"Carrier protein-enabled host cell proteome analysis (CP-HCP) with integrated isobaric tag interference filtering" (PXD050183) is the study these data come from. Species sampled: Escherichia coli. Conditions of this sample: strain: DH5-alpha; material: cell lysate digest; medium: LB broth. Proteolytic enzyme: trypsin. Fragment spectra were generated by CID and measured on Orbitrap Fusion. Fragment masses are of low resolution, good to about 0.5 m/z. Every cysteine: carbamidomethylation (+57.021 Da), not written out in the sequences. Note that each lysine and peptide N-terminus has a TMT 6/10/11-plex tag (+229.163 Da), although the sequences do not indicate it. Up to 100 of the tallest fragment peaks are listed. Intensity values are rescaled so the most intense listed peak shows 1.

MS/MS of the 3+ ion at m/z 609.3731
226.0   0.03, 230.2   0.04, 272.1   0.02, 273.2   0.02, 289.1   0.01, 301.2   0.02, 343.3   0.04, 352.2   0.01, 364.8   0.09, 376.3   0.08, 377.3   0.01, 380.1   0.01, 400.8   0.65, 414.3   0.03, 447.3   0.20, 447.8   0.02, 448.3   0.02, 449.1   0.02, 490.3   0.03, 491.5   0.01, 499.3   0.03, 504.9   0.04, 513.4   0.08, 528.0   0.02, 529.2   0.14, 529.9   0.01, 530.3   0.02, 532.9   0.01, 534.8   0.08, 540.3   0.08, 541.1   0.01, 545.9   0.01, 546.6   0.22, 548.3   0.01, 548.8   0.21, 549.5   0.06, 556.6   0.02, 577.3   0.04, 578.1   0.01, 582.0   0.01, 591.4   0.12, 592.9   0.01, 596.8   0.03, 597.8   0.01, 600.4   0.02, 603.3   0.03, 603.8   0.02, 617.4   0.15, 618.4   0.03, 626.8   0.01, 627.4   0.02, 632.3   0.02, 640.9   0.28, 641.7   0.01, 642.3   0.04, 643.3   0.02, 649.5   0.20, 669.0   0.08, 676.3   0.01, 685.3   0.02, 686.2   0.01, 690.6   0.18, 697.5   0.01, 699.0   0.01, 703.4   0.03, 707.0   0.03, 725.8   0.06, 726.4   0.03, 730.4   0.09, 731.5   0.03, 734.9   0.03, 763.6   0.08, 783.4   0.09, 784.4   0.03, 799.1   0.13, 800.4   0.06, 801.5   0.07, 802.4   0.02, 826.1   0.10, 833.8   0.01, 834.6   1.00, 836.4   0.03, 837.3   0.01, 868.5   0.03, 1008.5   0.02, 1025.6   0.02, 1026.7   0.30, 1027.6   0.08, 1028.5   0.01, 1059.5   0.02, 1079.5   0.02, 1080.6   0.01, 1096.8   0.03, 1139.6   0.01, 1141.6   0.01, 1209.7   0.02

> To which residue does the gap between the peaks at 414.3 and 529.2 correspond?
Observed difference: 114.9. Matching residue: aspartate (D). Residue mass: 115.0.

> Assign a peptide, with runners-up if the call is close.
AIDRDPQAIAVAK (prob. 99%)

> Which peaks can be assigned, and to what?
b4(2+) 343.3 | y1 376.3 | y1 iso1 377.3 | b5(2+) 400.8 | b2 414.3 | y2 447.3 | b7(2+) 513.4 | b3 529.2 | b8(2+) 548.8 | y4 617.4 | y4 iso1 618.4 | b10(2+) 640.9 | y10(2+) 649.5 | b11(2+) 690.6 | y11(2+) 707.0 | b12(2+) 725.8 | y5 730.4 | y5 iso1 731.5 | y12(2+) 763.6 | b5-NH3 783.4 | b5-NH3 iso1 784.4 | b5 800.4 | y6 801.5 | y6 iso1 802.4 | y8 1026.7 | y8 iso1 1027.6 | b9 1209.7